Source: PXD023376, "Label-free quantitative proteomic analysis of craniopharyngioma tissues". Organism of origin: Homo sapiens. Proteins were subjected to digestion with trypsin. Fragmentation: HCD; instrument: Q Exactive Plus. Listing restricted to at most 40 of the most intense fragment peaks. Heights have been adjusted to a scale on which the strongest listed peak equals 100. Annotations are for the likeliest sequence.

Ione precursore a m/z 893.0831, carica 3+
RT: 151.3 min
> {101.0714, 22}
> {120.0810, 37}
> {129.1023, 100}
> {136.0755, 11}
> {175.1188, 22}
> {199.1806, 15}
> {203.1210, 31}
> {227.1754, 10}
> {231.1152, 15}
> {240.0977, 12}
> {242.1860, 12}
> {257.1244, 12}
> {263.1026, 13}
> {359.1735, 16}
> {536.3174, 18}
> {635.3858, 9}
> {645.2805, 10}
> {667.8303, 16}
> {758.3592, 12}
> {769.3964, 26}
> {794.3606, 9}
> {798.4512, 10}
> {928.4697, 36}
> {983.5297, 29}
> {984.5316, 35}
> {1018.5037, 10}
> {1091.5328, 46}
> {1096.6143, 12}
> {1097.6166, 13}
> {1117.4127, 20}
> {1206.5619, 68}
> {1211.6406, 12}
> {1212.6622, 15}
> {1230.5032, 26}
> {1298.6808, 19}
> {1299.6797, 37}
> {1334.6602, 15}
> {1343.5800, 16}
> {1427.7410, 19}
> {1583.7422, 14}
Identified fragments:
y1 +R: 175.1188
y4 +YC(+57.02)F: 645.2805
y5 +L: 758.3592
y7 +GL: 928.4697
y8 +Y: 1091.5328
y9 +N(+0.98): 1206.5619
y10 +K: 1334.6602
y10++: 667.8303
b2 +FD: 263.1026
b10: 1117.4127
b11 +L: 1230.5032
b12 +L: 1343.5800
imm F: 120.0810
imm Y: 136.0755
Sequence: FDTNSHNDDALLKN(+0.98)YGLLYC(+57.02)FR
Match confidence: 90%
Precursor error: -0.1 ppm
Matched intensity: 40%
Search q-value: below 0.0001
Protein: Somatotropin (GH1, P01241)
Order not shown by the fragments: F1-D2, T3-A10, G16-L17, Y19-F21